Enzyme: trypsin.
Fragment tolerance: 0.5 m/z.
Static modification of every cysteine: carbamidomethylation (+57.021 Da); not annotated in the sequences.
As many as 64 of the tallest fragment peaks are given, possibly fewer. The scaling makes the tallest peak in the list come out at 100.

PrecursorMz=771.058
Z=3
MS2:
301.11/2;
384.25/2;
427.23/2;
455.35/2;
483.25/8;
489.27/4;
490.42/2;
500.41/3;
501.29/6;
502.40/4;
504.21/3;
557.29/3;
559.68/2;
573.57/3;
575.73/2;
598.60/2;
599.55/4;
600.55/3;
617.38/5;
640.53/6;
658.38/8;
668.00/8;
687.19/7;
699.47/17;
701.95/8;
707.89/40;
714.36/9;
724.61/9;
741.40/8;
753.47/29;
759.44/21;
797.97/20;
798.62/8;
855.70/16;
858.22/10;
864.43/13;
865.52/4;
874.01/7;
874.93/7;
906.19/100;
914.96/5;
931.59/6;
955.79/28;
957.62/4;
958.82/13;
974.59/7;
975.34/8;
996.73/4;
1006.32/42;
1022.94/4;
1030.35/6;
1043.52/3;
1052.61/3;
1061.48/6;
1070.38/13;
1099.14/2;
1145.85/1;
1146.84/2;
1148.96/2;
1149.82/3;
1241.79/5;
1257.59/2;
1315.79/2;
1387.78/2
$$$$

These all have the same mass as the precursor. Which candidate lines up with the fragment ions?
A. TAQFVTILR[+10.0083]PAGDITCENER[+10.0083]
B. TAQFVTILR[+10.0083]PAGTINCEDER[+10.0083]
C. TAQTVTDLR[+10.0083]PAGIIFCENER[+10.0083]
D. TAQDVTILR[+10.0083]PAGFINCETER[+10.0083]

C = TAQTVTDLR[+10.0083]PAGIIFCENER[+10.0083].

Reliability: 0.99
What each peak is:
- 557.29: y4
- 864.43: y6
- 1315.79: y11
- 658.38: y11++
- 741.40: y12++
- 855.70: y14++
- 906.19: y15++
- 955.79: y16++
- 1006.32: y17++
- 1070.38: y18++
- 301.11: b3
- 501.29: b5
- 996.73: b9
- 668.00: b13++
- 724.61: b14++
- 707.89: y18-H2O+++
- 483.25: b5-H2O
- 699.47: b7-H2O or y5-H2O
- 797.97: y13++ or b15++
- 865.52: y6 isotope